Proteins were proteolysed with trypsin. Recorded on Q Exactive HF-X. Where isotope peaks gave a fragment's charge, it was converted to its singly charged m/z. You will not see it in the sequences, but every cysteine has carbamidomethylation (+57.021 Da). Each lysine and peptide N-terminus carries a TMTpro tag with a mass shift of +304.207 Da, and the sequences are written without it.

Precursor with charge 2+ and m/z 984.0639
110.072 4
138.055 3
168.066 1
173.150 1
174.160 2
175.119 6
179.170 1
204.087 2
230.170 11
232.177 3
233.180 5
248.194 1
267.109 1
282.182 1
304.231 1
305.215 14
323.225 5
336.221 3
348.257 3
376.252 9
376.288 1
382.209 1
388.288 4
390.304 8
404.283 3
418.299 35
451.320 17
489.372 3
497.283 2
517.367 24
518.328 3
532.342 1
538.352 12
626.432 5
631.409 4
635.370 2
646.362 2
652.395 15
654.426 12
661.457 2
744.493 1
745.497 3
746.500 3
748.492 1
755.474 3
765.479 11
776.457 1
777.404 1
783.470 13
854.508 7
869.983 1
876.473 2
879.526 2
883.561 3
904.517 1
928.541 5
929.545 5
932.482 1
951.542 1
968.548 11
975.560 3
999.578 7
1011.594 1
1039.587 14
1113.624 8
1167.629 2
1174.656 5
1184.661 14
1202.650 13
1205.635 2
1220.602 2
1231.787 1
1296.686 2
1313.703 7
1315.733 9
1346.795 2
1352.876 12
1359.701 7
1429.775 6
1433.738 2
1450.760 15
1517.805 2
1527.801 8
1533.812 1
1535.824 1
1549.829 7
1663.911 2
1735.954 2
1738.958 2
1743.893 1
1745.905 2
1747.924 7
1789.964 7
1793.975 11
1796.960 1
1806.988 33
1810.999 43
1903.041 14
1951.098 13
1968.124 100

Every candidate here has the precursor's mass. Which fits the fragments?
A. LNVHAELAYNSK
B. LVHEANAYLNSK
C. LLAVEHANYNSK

B fits best.

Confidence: very high
Matched peaks: y(1) (451.320), y(2) (538.352), y(3) (652.395), y(4) (765.479), y(5) (928.541), y(6) (999.578), y(7) (1113.624), y(8) (1184.661), y(9) (1313.703), y(10) (1450.760), y(11) (1549.829), b(1) (418.299), b(2) (517.367), b(3) (654.426), b(4) (783.470), b(5) (854.508), b(6) (968.548), b(7) (1039.587), b(8) (1202.650), b(9) (1315.733), b(10) (1429.775), y(3)-NH3 (635.370), y(8)-NH3 (1167.629), y(9)-NH3 (1296.686), y(10)-NH3 (1433.738), a(1) (390.304), a(2) (489.372), a(3) (626.432), a(4) (755.474), a(7) (1011.594), a(8) (1174.656), p-NH3++ (975.560), int HE (267.109), immonium H (110.072), tag ion (305.215), y(5) iso1 (929.545)